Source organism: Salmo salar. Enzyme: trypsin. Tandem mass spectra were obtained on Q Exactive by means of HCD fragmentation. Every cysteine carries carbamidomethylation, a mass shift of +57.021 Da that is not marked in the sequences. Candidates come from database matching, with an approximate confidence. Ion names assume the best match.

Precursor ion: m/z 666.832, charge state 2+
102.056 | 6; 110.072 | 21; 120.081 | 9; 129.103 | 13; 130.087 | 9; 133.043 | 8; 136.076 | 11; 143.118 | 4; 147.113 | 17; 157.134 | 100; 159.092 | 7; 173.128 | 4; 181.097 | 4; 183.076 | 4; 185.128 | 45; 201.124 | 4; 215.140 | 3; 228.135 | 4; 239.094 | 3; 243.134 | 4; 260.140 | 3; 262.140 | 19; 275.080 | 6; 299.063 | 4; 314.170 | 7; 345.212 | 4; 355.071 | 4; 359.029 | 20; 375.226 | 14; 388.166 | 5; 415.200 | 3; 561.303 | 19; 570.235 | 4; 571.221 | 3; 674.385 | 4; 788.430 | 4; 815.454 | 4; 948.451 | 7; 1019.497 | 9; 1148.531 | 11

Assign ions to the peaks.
{"147.113": "y1", "262.140": "y2", "375.226": "y3", "561.303": "y4", "674.385": "y5", "788.430": "y6", "948.451": "y7", "1019.497": "y8", "1148.531": "y9", "185.128": "b2", "314.170": "b3", "129.103": "y1-18", "130.087": "y1-17", "157.134": "a2", "215.140": "internal IE-28", "228.135": "internal NI", "243.134": "internal IE", "275.080": "internal CN", "388.166": "internal CNI", "415.200": "internal WLD", "102.056": "imm. E", "133.043": "imm. C(cam)", "159.092": "imm. W"}

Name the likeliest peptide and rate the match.
AIEACNIWLDK
Probability: 99%
Could also be: none in contention

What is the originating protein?
Apolipoprotein B-100 (apoba, A0A1S3SQ44), residues 1207 to 1217.

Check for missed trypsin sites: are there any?
No missed sites.

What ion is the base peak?
The peak at m/z 157.134 is assigned to a2, which represents the first 2 residues (AI), charge 1+, minus CO.